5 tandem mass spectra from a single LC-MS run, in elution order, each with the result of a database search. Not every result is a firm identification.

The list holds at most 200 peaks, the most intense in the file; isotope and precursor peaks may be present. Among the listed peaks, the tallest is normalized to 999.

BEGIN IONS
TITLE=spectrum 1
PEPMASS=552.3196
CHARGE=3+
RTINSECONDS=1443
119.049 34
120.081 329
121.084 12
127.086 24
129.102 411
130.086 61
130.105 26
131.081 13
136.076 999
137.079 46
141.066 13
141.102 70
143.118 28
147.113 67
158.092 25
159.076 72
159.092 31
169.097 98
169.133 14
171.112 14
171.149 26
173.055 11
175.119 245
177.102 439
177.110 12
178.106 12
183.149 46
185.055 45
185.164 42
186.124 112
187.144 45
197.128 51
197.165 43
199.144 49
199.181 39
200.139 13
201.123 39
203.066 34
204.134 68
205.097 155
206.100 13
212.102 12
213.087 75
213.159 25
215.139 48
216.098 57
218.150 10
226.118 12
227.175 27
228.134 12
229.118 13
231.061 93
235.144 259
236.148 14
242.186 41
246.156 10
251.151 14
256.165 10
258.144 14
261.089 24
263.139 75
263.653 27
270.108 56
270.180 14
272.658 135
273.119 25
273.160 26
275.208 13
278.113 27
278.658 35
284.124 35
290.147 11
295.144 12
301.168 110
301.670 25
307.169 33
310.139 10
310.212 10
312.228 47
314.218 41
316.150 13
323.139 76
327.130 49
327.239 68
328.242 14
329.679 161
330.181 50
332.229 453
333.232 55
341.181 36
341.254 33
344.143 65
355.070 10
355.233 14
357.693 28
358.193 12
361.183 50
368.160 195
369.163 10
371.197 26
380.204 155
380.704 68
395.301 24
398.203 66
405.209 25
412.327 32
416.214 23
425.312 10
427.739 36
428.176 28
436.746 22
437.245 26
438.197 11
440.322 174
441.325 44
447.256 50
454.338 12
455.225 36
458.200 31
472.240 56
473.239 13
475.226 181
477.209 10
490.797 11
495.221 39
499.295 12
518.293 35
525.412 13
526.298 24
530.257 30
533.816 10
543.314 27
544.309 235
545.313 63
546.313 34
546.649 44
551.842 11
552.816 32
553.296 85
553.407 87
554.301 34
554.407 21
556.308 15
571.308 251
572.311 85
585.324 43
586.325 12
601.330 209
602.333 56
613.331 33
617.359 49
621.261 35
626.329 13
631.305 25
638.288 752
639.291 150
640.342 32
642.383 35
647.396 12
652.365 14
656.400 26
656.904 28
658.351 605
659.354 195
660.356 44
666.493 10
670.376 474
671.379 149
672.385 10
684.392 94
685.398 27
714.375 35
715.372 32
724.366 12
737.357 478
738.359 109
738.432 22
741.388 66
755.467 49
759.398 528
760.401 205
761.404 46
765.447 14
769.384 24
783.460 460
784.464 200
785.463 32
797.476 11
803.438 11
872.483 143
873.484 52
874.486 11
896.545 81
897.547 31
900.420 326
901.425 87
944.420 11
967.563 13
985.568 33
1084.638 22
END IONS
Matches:
1) DDIKVVILTGGPDK(+57.02)K (prob. 75%)
Observed mass: 1653.937 Da
Assignments:
y1-H2O 129.102
y1-NH3 130.086
y1-H2O 13C 130.105
y1 147.113
a2 203.066
internal-GGP 212.102
internal-TGG 216.098
b2 231.061
y4-H2O++ 263.653
internal-GPD 270.108
y4++ 272.658
y4++ 13C 273.160
y5++ 301.168
y5++ 13C 301.670
internal-VVI 312.228
y2-H2O 314.218
a3 316.150
internal-GGPD 327.130
internal-KVV 327.239
internal-KVV 13C 328.242
y6++ 329.679
y6++ 13C 330.181
y2 332.229
y2 13C 333.232
internal-IKV 341.254
b3 344.143
y7-H2O++ 371.197
y7++ 380.204
y7++ 13C 380.704
internal-PDK(+57.02) 398.203
internal-VVIL 425.312
y8-H2O++ 427.739
y8++ 436.746
internal-IKVV 440.322
internal-IKVV 13C 441.325
y3 447.256
internal-GPDK(+57.02) 455.225
b4 472.240
b4 13C 473.239
b9++ 499.295
y4-H2O 526.298
y10-H2O++ 533.816
a5 543.314
y4 544.309
y4 13C 545.313
y4 13C2 546.313
b5 571.308
b5 13C 572.311
y5 601.330
y5 13C 602.333
y6-H2O 640.342
a6 642.383
y12-H2O++ 647.396
b6-H2O 652.365
y12++ 656.400
y12++ 13C 656.904
y6 658.351
y6 13C 659.354
y6 13C2 660.356
b6 670.376
b6 13C 671.379
b6 13C2 672.385
y7-H2O 741.388
a7 755.467
y7 759.398
y7 13C 760.401
y7 13C2 761.404
b7-H2O 765.447
b7 783.460
b7 13C 784.464
b7 13C2 785.463
y8 872.483
y8 13C 873.484
y8 13C2 874.486
b8 896.545
b8 13C 897.547
y9-H2O 967.563
y9 985.568
y10 1084.638

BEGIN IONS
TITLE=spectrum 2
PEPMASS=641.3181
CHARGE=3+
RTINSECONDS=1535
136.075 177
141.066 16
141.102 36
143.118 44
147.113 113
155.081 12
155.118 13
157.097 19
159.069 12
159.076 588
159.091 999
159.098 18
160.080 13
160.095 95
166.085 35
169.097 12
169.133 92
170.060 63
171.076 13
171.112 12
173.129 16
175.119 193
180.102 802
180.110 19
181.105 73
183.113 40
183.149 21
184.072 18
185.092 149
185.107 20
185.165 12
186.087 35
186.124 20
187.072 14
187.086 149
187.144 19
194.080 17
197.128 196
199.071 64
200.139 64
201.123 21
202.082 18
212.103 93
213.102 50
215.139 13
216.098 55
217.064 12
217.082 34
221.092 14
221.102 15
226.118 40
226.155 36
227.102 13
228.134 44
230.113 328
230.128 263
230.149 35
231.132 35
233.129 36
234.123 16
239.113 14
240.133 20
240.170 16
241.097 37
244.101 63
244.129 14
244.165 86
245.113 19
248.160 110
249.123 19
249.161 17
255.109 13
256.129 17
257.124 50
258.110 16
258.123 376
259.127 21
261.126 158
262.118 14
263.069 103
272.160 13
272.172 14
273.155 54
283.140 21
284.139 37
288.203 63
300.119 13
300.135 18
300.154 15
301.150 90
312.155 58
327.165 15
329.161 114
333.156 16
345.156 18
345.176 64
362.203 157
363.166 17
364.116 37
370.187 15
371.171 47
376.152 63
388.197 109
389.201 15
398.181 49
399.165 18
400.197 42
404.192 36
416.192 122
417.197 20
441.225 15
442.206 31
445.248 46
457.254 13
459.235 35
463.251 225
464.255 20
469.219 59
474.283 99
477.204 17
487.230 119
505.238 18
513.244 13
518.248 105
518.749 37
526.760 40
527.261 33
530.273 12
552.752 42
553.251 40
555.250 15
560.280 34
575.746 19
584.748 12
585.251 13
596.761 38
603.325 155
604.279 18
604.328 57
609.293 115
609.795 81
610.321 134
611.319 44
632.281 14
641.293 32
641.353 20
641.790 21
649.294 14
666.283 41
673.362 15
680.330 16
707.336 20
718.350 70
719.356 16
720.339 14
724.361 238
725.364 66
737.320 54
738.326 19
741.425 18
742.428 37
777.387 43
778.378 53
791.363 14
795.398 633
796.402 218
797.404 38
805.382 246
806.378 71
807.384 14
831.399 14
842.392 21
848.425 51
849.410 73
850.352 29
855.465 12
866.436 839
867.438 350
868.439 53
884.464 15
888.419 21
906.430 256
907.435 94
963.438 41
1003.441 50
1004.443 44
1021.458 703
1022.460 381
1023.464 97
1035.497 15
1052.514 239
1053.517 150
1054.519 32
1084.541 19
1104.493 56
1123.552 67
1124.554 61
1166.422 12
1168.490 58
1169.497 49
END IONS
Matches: no reliable match
Observed mass: 1920.932 Da

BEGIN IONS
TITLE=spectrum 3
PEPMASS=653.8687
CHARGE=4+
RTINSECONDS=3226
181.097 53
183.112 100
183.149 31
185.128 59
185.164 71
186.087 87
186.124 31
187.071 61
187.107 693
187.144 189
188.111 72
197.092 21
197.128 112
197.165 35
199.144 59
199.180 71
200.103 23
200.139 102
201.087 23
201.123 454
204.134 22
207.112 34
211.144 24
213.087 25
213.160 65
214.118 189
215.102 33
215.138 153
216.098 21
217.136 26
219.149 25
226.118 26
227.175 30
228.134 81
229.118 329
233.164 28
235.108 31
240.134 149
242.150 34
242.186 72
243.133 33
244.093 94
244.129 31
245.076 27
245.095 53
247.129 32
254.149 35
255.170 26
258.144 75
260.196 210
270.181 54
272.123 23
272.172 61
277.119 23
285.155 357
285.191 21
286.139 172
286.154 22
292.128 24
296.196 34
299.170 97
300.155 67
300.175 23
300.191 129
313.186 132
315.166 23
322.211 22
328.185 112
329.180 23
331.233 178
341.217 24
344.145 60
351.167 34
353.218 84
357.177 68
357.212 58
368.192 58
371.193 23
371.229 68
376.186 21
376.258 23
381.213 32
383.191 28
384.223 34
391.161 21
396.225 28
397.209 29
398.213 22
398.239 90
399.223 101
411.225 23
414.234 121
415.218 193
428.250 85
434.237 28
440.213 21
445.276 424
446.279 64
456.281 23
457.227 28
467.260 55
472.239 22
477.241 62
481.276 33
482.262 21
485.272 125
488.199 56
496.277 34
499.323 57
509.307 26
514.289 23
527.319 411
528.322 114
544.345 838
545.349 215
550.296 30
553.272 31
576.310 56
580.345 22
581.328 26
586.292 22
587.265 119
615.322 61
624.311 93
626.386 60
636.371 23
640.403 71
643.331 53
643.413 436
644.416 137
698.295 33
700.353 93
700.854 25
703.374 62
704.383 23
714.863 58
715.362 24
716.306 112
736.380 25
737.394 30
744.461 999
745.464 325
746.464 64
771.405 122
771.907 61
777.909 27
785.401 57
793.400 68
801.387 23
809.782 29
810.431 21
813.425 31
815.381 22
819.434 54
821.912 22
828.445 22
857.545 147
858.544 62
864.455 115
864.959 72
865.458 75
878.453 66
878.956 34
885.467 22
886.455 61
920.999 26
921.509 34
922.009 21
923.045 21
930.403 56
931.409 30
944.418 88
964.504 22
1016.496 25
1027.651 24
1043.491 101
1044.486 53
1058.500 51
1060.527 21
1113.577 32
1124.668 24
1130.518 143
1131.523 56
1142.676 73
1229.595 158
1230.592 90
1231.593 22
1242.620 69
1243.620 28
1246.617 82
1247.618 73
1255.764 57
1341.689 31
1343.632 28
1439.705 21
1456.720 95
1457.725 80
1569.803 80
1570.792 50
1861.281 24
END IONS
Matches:
1) SVIDVEKDEDVKLN(+0.98)GLITVVNALK (prob. 99%)
Molecular formula: C115H198N28O40; Observed mass: 2611.446 Da
Assignments:
internal-TV-H2O 183.112
internal-AL 185.128
internal-VI-CO 185.164
internal-NA 186.087
internal-VN-CO 186.124
b2 187.107
internal-IT-CO 187.144
b2 13C 188.111
internal-IT-H2O 197.128
internal-VV 199.144
internal-LI-CO 199.180
internal-TV 201.123
internal-VI 213.160
internal-VN 214.118
internal-DV 215.102
internal-IT 215.138
internal-LI 227.175
internal-ID 229.118
internal-EK-H2O 240.134
y2-H2O 242.186
internal-KD 244.129
internal-DE 245.076
internal-EK 258.144
y2 260.196
internal-VNA 285.155
internal-LN(+0.98)G 286.139
internal-NAL 299.170
internal-NAL 13C 300.175
b3 300.191
internal-VVN 313.186
y6++ 322.211
internal-VID 328.185
y3 331.233
internal-DVE 344.145
internal-VEK 357.212
internal-VVNA 384.223
b4-H2O 397.209
internal-VNAL 398.239
internal-LN(+0.98)GL 399.223
internal-KLN(+0.98)G 414.234
b4 415.218
y4-NH3 428.250
y4 445.276
y4 13C 446.279
internal-DVKL 456.281
internal-IDVE 457.227
internal-DVEK 472.239
internal-KDED 488.199
b5-H2O 496.277
b5 514.289
y5-NH3 527.319
y5-NH3 13C 528.322
y5 544.345
y5 13C 545.349
y6-NH3 626.386
b6 643.331
y6 643.413
y6 13C 644.416
y7 744.461
y7 13C 745.464
y7 13C2 746.464
b14++ 793.400
b15++ 821.912
y8 857.545
y8 13C 858.544
b16++ 878.453
b16++ 13C 878.956
b8 886.455
y17++ 921.509
y17++ 13C 922.009
y10 1027.651
y11-H2O 1124.668
b10 1130.518
b10 13C 1131.523
y11 1142.676
b11 1229.595
b11 13C 1230.592
b11 13C2 1231.593
y12 1255.764

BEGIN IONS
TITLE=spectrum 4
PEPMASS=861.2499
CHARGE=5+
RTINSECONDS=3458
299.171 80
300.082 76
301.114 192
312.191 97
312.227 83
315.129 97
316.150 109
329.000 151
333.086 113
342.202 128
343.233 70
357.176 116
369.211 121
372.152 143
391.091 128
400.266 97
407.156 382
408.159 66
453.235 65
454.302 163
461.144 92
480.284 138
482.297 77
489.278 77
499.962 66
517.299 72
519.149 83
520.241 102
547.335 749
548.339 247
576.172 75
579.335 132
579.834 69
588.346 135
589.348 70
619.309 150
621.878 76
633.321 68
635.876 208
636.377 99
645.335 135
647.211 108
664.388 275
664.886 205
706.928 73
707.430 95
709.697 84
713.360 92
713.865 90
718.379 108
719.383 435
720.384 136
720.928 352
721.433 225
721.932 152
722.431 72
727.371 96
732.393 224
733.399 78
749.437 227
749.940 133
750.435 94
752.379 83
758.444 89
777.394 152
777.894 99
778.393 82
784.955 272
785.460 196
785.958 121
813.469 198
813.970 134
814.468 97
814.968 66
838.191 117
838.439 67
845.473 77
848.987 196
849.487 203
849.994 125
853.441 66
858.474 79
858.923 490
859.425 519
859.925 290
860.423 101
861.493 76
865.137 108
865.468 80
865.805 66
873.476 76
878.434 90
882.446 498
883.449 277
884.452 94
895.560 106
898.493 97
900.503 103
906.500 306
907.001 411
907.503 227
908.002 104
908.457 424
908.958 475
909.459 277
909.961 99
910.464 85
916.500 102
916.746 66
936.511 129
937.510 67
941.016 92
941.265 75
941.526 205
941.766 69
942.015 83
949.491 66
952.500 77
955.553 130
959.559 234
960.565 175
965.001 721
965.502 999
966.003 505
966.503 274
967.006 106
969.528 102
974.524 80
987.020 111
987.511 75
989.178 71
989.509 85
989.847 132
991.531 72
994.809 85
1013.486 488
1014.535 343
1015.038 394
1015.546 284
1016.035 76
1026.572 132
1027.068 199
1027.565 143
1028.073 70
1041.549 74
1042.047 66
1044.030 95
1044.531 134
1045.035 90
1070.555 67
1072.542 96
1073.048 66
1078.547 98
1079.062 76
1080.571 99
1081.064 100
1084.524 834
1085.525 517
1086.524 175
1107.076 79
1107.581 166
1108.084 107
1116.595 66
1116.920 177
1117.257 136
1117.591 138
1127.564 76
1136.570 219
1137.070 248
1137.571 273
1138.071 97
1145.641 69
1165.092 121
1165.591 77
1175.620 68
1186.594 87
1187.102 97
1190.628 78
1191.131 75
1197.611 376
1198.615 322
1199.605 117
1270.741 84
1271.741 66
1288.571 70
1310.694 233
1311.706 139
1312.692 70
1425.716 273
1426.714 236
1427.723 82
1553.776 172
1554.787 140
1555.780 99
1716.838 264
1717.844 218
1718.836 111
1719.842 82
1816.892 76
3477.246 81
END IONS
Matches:
1) KITEM(+15.99)LKVPTIGIGAGADC(+57.02)DGQVLVYQDLLAMYGDFRPK isolated at M+3 (prob. 95%)
Molecular formula: C191H308N48O58S3; Protein match: 3-methyl-2-oxobutanoate hydroxymethyltransferase (panB, C7GCJ1); Protein positions: 193-231; Observed mass: 4301.213 Da (M+3 peak)
Assignments:
internal-GIGA 299.171
internal-DGQ 301.114
internal-PTI 312.191
internal-VLV 312.227
internal-AGAD 315.129
internal-C(+57.02)DG 333.086
internal-DLL 342.202
b3 343.233
internal-QDL 357.176
internal-PTIG 369.211
internal-DC(+57.02)D 391.091
y3 400.266
internal-YQD 407.156
internal-YQD 13C 408.159
internal-C(+57.02)DGQ 461.144
b8++ 480.284
internal-PTIGI 482.297
b14+++ 499.962
internal-YQDL 520.241
y4 547.335
y4 13C 548.339
b10++ 579.335
b10++ 13C 579.834
b5 619.309
b11++ 635.876
b11++ 13C 636.377
y5-NH3 645.335
b12++ 664.388
b12++ 13C 664.886
y12++ 713.360
y12++ 13C 713.865
y6 719.383
y6 13C 720.384
b13++ 720.928
b13++ 13C 721.433
b13++ 13C2 721.932
b13++ 13C3 722.431
b6 732.393
b6 13C 733.399
b14++ 749.437
b14++ 13C 749.940
b14++ 13C2 750.435
y13++ 777.394
y13++ 13C 777.894
y13++ 13C2 778.393
b15++ 784.955
b15++ 13C 785.460
b15++ 13C2 785.958
b16++ 813.469
b16++ 13C 813.970
b16++ 13C2 814.468
b16++ 13C3 814.968
b17++ 848.987
b17++ 13C 849.487
b17++ 13C2 849.994
y14++ 858.923
y14++ 13C 859.425
y14++ 13C2 859.925
y14++ 13C3 860.423
y7 882.446
y7 13C 883.449
y7 13C2 884.452
b8-CH4SO 895.560
b18++ 906.500
b18++ 13C 907.001
b18++ 13C2 907.503
b18++ 13C3 908.002
y15++ 908.457
y15++ 13C 908.958
y15++ 13C2 909.459
y15++ 13C3 909.961
b8 959.559
b8 13C 960.565
y16++ 965.001
y16++ 13C 965.502
y16++ 13C2 966.003
y16++ 13C3 966.503
y8 1013.486
y17++ 1014.535
y17++ 13C 1015.038
y17++ 13C2 1015.546
b20++ 1044.030
b20++ 13C 1044.531
b20++ 13C2 1045.035
b21++ 1072.542
b21++ 13C 1073.048
y9 1084.524
y9 13C 1085.525
y9 13C2 1086.524
y19++ 1107.076
y19++ 13C 1107.581
y19++ 13C2 1108.084
b22-H2O++ 1127.564
b22++ 1136.570
b22++ 13C 1137.070
b22++ 13C2 1137.571
b22++ 13C3 1138.071
y10 1197.611
y10 13C 1198.615
b11 1270.741
b11 13C 1271.741
y11 1310.694
y11 13C 1311.706
y12 1425.716
y12 13C 1426.714
y12 13C2 1427.723
y13 1553.776
y13 13C 1554.787
y13 13C2 1555.780
y14 1716.838
y14 13C 1717.844
y14 13C2 1718.836
y14 13C3 1719.842

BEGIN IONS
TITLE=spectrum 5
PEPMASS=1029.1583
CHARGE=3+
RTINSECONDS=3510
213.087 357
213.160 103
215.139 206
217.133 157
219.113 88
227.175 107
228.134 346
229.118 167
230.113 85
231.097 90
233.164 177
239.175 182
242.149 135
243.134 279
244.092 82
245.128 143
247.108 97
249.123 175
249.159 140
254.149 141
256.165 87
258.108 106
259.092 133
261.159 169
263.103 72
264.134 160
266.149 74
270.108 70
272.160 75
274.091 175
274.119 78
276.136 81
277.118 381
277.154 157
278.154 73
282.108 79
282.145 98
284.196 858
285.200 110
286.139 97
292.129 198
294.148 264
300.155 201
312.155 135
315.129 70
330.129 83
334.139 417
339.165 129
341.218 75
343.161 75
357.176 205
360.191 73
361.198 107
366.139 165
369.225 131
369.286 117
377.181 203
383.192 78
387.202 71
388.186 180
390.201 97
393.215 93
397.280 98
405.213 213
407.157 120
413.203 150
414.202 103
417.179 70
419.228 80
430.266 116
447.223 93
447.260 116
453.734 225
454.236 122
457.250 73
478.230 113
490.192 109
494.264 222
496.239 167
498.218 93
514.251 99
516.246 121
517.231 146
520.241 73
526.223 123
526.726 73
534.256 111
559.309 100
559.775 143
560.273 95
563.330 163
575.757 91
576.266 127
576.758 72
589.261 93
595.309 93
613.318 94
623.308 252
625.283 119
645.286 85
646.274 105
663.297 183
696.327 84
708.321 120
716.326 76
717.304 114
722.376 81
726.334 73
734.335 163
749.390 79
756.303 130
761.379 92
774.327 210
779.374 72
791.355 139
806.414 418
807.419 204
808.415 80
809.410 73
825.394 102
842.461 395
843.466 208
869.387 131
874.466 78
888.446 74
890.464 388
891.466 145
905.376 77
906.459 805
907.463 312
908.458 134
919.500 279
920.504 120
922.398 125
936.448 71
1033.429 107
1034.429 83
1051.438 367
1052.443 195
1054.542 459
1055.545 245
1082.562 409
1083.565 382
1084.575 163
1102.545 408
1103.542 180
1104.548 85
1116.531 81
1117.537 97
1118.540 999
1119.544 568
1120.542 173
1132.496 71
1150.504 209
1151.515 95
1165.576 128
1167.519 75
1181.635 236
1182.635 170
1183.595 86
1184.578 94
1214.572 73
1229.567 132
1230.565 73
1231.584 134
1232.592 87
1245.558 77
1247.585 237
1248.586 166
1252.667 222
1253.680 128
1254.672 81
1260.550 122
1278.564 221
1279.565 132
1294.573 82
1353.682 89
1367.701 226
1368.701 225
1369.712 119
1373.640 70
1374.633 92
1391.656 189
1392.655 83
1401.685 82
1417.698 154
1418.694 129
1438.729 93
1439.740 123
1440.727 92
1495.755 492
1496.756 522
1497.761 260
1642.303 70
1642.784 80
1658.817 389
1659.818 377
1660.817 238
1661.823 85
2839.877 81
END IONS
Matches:
1) QYLEEAGMEVQLFEGIEPDPSVETVM(+15.99)K isolated at M+1 (prob. 99%)
Molecular formula: C135H210N30O48S2; Protein match: Alcohol dehydrogenase, iron-dependent (adhE, C7GES6); Protein positions: 48-74; Observed mass: 3084.453 Da (M+1 peak)
Assignments:
internal-EAG 258.108
a2 264.134
b2-H2O 274.119
y2-H2O 276.136
y2-NH3 277.118
internal-EGI-H2O 282.145
b2 292.129
y2 294.148
internal-EGI 300.155
y5++ 312.155
internal-EEA 330.129
internal-FEG 334.139
internal-EVQ-H2O 339.165
internal-VQL 341.218
internal-EVQ 357.176
b3-H2O 387.202
b3-NH3 388.186
internal-LFE 390.201
y3 393.215
b3 405.213
internal-PSVE 413.203
internal-GMEV 417.179
y4-CH4SO 430.266
internal-LFEG 447.223
y8++ 453.734
y8++ 13C 454.236
y4 494.264
internal-PDPSV 496.239
internal-PSVET 514.251
b4-H2O 516.246
b4-NH3 517.231
b4 534.256
y5-CH4SO 559.309
y10++ 559.775
y10++ 13C 560.273
internal-PSVETV 613.318
y5 623.308
internal-PDPSVE 625.283
b5-H2O 645.286
b5-NH3 646.274
b5 663.297
b6-H2O 716.326
b6-NH3 717.304
y6 722.376
b6 734.335
b7-NH3 774.327
b7 791.355
y8-CH4SO 842.461
y8-CH4SO 13C 843.466
y8-H2O 888.446
b8-NH3 905.376
y8 906.459
y8 13C 907.463
b8 922.398
b9-H2O 1033.429
b9-H2O 13C 1034.429
b9 1051.438
b9 13C 1052.443
y10-CH4SO 1054.542
y10-CH4SO 13C 1055.545
y10 1118.540
y10 13C 1119.544
y10 13C2 1120.542
b10-H2O 1132.496
b10 1150.504
b10 13C 1151.515
y11-H2O 1229.567
y11-H2O 13C 1230.565
y11 1247.585
y11 13C 1248.586
b11-H2O 1260.550
b11 1278.564
b11 13C 1279.565
y13-CH4SO 1353.682
b12-H2O 1373.640
b12-NH3 1374.633
b12 1391.656
b12 13C 1392.655
y13 1417.698
y13 13C 1418.694

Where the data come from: Source species: Roseburia intestinalis L1-82. Mid-exponential cultures; bead-beating lysis, TCA precipitation, SDS-PAGE cut into five slices, in-gel tryptic digestion, C18 ZipTip desalting; nanoLC-MS/MS on Q Exactive; MaxQuant label-free quantification. Sample details: strain: L1-82; genome: PRJNA30005; medium: YCFA with 0.5% glucose; time: mid-exponential phase. Enzyme: trypsin. The peptide ions were fragmented by HCD; the mass spectrometer was Q Exactive.